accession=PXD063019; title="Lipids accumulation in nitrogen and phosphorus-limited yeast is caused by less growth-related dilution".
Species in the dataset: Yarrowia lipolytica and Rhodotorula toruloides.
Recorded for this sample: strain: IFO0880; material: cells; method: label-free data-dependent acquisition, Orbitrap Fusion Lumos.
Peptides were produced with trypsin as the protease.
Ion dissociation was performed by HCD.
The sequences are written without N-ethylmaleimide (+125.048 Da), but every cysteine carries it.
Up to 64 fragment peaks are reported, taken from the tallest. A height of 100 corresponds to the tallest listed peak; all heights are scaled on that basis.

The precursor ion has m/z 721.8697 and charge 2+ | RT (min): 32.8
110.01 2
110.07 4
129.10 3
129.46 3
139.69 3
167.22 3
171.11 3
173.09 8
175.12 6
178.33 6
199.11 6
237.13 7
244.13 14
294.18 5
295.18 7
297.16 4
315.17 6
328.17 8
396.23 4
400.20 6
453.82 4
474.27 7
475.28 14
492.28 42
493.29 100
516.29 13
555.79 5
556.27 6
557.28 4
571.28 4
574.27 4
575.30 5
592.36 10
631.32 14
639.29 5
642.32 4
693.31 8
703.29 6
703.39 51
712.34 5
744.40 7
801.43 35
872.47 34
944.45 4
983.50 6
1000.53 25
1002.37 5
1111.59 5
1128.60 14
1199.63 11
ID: TAAAQQAGLDGGLNR (confidence 0.99)
Modified residues: none; Chemical formula: C58H99N21O22; Precursor mass error: -1.7 ppm; Explained intensity: 38%; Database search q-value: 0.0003; Organism: Rhodotorula toruloides; Neutral mass: 1441.725 Da; Residues the ladder does not order: T1-A2, G11-N14
Assignments:
801.43 → y(8)
872.47 → y(9)
1000.53 → y(10)
244.13 → b(3)
631.32 → y(6)
1128.60 → y(11)
516.29 → y(5)
1199.63 → y(12)
173.09 → b(2)
744.40 → y(7)
556.27 → y(11)-NH3++
315.17 → b(4)
175.12 → y(1)
983.50 → y(10)-NH3
555.79 → y(11)-H2O++
571.28 → b(6)
297.16 → b(4)-H2O
642.32 → b(7)